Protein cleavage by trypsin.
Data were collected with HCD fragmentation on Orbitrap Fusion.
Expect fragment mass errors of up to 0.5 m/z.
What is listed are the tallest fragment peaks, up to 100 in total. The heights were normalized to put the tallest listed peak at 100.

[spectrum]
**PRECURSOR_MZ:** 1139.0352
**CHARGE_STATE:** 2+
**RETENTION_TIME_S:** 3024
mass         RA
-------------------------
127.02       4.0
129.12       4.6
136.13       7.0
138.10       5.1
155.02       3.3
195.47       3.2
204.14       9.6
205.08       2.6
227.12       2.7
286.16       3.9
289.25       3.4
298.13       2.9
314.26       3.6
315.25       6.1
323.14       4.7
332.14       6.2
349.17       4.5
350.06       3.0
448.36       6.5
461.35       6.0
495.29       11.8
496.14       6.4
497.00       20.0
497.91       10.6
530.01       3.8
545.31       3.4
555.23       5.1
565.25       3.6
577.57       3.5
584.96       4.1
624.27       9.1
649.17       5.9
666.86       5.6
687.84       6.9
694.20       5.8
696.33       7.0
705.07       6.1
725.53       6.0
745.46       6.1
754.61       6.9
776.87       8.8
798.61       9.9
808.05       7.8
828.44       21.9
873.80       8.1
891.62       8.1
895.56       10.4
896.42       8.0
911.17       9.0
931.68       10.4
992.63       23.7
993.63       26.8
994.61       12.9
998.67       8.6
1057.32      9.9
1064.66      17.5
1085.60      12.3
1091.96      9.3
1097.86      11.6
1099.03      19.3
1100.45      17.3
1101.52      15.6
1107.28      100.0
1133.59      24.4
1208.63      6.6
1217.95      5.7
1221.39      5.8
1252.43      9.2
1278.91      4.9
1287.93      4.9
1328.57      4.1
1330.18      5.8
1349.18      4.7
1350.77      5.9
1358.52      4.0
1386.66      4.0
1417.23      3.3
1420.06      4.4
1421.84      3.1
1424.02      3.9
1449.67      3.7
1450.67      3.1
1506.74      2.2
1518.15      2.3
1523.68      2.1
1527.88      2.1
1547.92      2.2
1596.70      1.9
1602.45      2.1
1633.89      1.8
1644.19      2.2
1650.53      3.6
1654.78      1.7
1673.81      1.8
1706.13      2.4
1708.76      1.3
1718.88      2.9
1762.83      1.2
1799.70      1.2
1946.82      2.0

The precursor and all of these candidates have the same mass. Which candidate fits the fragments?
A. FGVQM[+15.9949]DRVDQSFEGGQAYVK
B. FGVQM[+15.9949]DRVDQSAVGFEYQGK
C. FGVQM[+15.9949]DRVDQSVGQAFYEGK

Option: B; peptide: FGVQM[+15.9949]DRVDQSAVGFEYQGK.

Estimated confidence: 99%
Fragment assignments:
- 129.12: y1-H2O+
- 136.13: immonium Y
- 204.14: y2+
- 286.16: b3-H2O+
- 314.26: y3-H2O+
- 315.25: y3-NH3+
- 332.14: y3+
- 495.29: y4+
- 624.27: y5+
- 694.20: b6+
- 828.44: y7+
- 998.67: y9+
- 1064.66: b9+
- 1085.60: y10+
- 1328.57: y12+
- 1350.77: b12+
- 1449.67: b13+
- 1450.67: b13+ iso1
- 1506.74: b14+